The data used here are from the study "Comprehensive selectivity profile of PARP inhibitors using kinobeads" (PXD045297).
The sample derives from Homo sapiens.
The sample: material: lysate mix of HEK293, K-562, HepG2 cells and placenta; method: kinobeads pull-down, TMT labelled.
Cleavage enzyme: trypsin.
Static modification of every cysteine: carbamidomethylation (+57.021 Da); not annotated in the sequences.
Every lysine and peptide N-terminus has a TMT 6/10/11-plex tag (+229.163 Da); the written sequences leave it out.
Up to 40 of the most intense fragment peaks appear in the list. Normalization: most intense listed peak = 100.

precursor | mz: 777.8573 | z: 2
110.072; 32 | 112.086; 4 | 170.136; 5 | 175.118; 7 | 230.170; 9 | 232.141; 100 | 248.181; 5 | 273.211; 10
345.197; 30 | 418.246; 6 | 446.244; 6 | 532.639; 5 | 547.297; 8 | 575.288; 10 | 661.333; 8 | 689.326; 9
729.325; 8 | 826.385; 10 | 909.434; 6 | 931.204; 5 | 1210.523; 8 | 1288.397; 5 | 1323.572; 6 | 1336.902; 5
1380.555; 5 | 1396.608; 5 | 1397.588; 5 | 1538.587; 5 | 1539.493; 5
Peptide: DTENHTSHGDGR
Confidence: 0.99
Mods: only the fixed ones
Formula: C58[13C]4H96N21[15N]O25
Monoisotopic mass: 1553.7022 Da
Precursor error: -1.4 ppm
Explained intensity: 80%
Bonds covered: 7 of 11
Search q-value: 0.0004
From protein: MAP/microtubule affinity-regulating kinase 3 (MARK3, P27448)
Location: 14-25
Taxon: Homo sapiens
Measured neutral mass: 1553.700 Da
Interpreted peaks: 110.072 = Imm-H, 112.086 = Imm-R-NH3, 175.118 = y1, 230.170 = intact tag, 232.141 = y2, 345.197 = b1, 418.246 = a2, 446.244 = b2, 547.297 = a3, 575.288 = b3, 661.333 = a4, 689.326 = b4, 729.325 = y7, 826.385 = b5, 909.434 = b6-H2O, 1210.523 = y11, 1323.572 = b10